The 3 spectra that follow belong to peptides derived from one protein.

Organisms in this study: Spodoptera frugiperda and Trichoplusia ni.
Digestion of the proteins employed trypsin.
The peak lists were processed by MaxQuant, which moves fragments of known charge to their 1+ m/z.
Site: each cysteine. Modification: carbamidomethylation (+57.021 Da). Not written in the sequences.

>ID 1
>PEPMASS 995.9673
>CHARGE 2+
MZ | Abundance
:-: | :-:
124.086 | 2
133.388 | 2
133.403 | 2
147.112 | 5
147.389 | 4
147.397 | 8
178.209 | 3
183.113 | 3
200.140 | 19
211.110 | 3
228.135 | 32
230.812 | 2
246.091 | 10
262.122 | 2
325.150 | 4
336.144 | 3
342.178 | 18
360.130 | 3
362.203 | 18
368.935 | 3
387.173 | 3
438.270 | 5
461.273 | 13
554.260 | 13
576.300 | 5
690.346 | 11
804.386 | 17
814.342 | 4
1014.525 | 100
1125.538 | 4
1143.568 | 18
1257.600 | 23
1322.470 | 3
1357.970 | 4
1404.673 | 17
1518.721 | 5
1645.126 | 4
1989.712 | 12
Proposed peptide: NLNMNFNEPLNNDVGSAK (99%)
Annotated peaks: 147.11 [y1], 200.14 [a2], 211.11 [b2-NH3], 228.14 [b2], 246.09 [internal-NM], 325.15 [b3-NH3], 342.18 [b3], 362.20 [y4], 461.27 [y5], 554.26 [internal-PLNND], 576.30 [y6], 690.35 [y7], 804.39 [y8], 1014.53 [y10], 1143.57 [y11], 1257.60 [y12], 1404.67 [y13], 1518.72 [y14]

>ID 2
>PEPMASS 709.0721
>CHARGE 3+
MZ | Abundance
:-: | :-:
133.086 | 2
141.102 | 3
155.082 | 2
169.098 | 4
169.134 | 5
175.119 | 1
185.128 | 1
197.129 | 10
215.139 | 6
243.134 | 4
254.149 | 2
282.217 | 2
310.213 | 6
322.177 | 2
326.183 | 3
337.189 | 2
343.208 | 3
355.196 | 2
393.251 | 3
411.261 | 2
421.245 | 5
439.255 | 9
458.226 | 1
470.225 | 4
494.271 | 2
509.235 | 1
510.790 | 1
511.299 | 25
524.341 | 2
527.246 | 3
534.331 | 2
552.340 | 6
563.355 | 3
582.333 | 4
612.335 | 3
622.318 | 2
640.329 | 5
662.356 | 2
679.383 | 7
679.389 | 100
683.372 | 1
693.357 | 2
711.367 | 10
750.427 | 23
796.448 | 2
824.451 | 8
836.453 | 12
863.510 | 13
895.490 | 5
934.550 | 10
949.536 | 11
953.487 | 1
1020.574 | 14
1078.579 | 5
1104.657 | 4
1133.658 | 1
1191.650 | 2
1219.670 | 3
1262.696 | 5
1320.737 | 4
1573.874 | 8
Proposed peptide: ELPVIPGVTDGLALAPAPAPAR (99%)
Annotated peaks: 141.10 [internal-AP-CO], 155.08 [internal-PG], 169.10 [internal-AP], 169.13 [internal-PV-CO], 175.12 [y1], 185.13 [internal-LA], 197.13 [internal-PV], 215.14 [a2], 243.13 [b2], 254.15 [internal-PGV], 310.21 [internal-LPV], 322.18 [b3-H2O], 326.18 [y3-NH3], 337.19 [internal-APAP], 343.21 [y3], 355.20 [internal-PGVT], 411.26 [a4], 421.25 [b4-H2O], 439.26 [b4], 470.23 [internal-PGVTD], 494.27 [y5-NH3], 511.30 [y5], 524.34 [a5], 527.25 [internal-PGVTDG], 534.33 [b5-H2O], 552.34 [b5], 563.36 [internal-PVIPGV], 582.33 [y6], 662.36 [y7-NH3], 679.39 [y7], 750.43 [y8], 863.51 [y9], 934.55 [y10], 1078.58 [b11], 1104.66 [y12], 1191.65 [b12], 1219.67 [y13], 1262.70 [b13], 1320.74 [y14], 1573.87 [y17]

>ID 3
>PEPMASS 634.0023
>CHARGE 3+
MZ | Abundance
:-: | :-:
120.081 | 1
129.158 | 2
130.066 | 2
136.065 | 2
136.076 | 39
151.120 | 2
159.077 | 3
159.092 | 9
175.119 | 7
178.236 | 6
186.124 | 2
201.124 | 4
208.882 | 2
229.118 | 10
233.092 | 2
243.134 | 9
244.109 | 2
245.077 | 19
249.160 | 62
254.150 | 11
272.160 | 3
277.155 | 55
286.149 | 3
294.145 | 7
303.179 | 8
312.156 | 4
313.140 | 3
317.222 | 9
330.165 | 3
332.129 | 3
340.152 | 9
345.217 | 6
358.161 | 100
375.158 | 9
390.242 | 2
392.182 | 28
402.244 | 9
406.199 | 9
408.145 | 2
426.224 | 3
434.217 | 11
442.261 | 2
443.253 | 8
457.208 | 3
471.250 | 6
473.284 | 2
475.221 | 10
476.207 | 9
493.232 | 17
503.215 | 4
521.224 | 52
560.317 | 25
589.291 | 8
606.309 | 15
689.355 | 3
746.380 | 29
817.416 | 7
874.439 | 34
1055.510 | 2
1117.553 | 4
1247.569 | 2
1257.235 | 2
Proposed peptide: ASLLGLVEGWGAGESAVGAR (99%)
Annotated peaks: 159.08 [b2], 159.09 [W immonium], 175.12 [y1], 254.15 [b3-H2O], 272.16 [b3], 286.15 [y3-NH3], 303.18 [y3], 402.24 [y4], 442.26 [b5], 473.28 [y5], 560.32 [y6], 689.36 [y7], 746.38 [y8], 817.42 [y9], 874.44 [y10], 1117.55 [y12]

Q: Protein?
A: Uncharacterized protein LOC113494601 isoform X1 (LOC113494601, A0A7E5VKL8, Trichoplusia ni).

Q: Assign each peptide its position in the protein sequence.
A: ASLLGLVEGWGAGESAVGAR (129-148), ELPVIPGVTDGLALAPAPAPAR (252-273), NLNMNFNEPLNNDVGSAK (1071-1088).

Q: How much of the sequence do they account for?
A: Coverage by residue: 60 of 1153 (5%).